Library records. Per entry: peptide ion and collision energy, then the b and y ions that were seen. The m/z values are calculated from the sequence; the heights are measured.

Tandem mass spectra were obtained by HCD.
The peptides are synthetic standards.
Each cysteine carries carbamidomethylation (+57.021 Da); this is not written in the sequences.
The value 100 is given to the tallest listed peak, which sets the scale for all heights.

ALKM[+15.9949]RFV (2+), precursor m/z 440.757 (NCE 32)
<pre>
118.086 4 y1
185.128 25 b2
265.155 4 y2
308.684 19 b5++
313.223 2 b3
348.697 81 y5++
382.218 6 b6++
405.239 53 y6++
421.256 19 y3
568.291 77 y4
616.360 4 b5
696.386 100 y5
809.470 8 y6
</pre>

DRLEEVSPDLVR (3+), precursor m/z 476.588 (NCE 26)
<pre>
175.119 3 y1
272.135 1 b2
274.187 3 y2
300.179 82 y5++
322.156 4 b5++
343.695 19 y6++
371.690 2 b6++
385.219 2 b3
387.271 14 y3
415.206 20 b7++
502.298 21 y4
514.262 10 b4
599.351 100 y5
643.305 67 b5
686.383 32 y6
742.373 49 b6
785.452 3 y7
829.405 25 b7
</pre>

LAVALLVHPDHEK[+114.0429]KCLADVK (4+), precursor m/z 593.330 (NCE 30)
<pre>
147.113 30 y1
185.128 99 b2
246.181 78 y2
284.197 39 b3
355.234 9 b4
564.283 13 y13+++
583.838 8 b11++
597.305 7 y14+++
602.821 10 y9++
635.000 15 y15+++
671.351 11 y10++
672.695 48 y16+++
696.374 89 y17+++
705.360 14 y6
729.397 100 y18+++
753.076 41 y19+++
777.391 99 y12++
833.455 17 y7
845.920 68 y13++
895.454 59 y14++
951.996 43 y15++
1008.538 19 y16++
1044.057 26 y17++
</pre>

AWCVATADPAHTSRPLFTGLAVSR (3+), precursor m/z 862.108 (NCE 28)
<pre>
175.119 4 y1
258.124 22 b2
418.154 29 b3
517.223 7 b4
588.260 5 b5
702.902 3 y13++
703.410 3 y7
762.854 1 b14++
771.431 1 y14++
855.476 100 y16++
912.989 16 y17++
948.508 24 y18++
999.032 49 y19++
1034.550 83 y20++
1043.462 2 b10
1084.085 32 y21++
1164.100 31 y22++
</pre>

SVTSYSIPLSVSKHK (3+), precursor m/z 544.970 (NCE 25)
<pre>
147.113 2 y1
187.108 25 b2
284.172 2 y2
288.155 4 b3
448.272 9 y8++
499.299 2 y4
504.814 3 y9++
548.330 9 y10++
629.861 18 y11++
673.377 21 y12++
685.399 3 y6
723.901 100 y13++
895.536 19 y8
1095.652 1 y10
</pre>

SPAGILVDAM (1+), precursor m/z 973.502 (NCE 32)
<pre>
150.058 5 y1
185.092 10 b2
221.095 6 y2
256.129 15 b3
313.151 88 b4
336.122 4 y3
426.235 100 b5
435.191 2 y4
539.319 56 b6
638.387 18 b7
753.414 14 b8
824.451 4 b9
</pre>

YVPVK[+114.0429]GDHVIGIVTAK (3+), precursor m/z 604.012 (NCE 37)
<pre>
147.113 69 y1
218.150 66 y2
263.139 35 b2
319.198 100 y3
418.266 49 y4
469.295 4 y9++
531.350 7 y5
588.372 71 y6
676.388 46 y12++
701.456 80 y7
725.922 18 y13++
774.449 38 y14++
800.524 20 y8
873.446 2 b7
937.583 12 y9
1052.610 4 y10
1109.631 24 y11
1351.769 9 y12
</pre>

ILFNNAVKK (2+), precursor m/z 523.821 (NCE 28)
<pre>
147.113 7 y1
227.175 39 b2
275.208 10 y2
374.276 3 y3
410.737 32 y7++
445.313 3 y4
467.279 45 y8++
559.356 5 y5
673.399 21 y6
772.435 1 b7
820.468 100 y7
933.552 19 y8
</pre>

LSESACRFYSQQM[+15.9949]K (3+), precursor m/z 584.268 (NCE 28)
<pre>
147.113 2 y1
201.123 18 b2
294.148 3 y2
422.207 1 y3
552.269 3 y8++
632.284 7 y9++
637.297 6 y5
667.803 12 y10++
711.319 43 y11++
775.840 73 y12++
800.361 3 y6
819.356 100 y13++
</pre>

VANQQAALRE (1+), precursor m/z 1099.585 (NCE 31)
<pre>
413.214 27 b4
417.246 19 y3
541.273 25 b5
559.320 22 y5
612.310 24 b6
683.347 32 b7
687.378 19 y6
796.431 25 b8
815.437 24 y7
952.532 100 b9
</pre>

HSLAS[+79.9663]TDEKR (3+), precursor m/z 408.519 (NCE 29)
<pre>
152.111 11 y2++
175.119 67 y1
216.632 67 y3++
225.098 97 b2
274.145 18 y4++
303.214 83 y2
324.669 5 y5++
338.182 51 b3
409.219 36 b4
432.257 89 y3
547.283 100 y4
648.331 8 y5
</pre>

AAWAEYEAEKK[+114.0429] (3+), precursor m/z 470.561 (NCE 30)
<pre>
143.081 41 b2
261.156 2 y1
295.169 6 y4++
329.161 27 b3
389.251 53 y2
400.198 14 b4
441.222 17 y6++
505.743 3 y7++
518.293 34 y3
529.241 15 b5
541.262 9 y8++
589.330 100 y4
634.301 7 y9++
692.304 6 b6
718.373 49 y5
821.346 2 b7
881.436 48 y6
1010.479 31 y7
1081.516 25 y8
</pre>

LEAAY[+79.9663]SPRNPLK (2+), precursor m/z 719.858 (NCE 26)
<pre>
147.113 7 y1
243.134 32 b2
314.171 18 b3
357.250 12 y3
385.208 7 b4
471.293 6 y4
527.758 5 y8++
541.737 3 b9++
563.276 19 y9++
590.263 6 b10++
598.795 100 y10++
628.238 10 b5
646.805 5 b11++
663.316 26 y11++
715.270 5 b6
724.446 18 y6
811.478 26 y7
968.424 6 b8
1054.508 24 y8
1082.467 12 b9
1196.582 33 y10
1292.604 6 b11
</pre>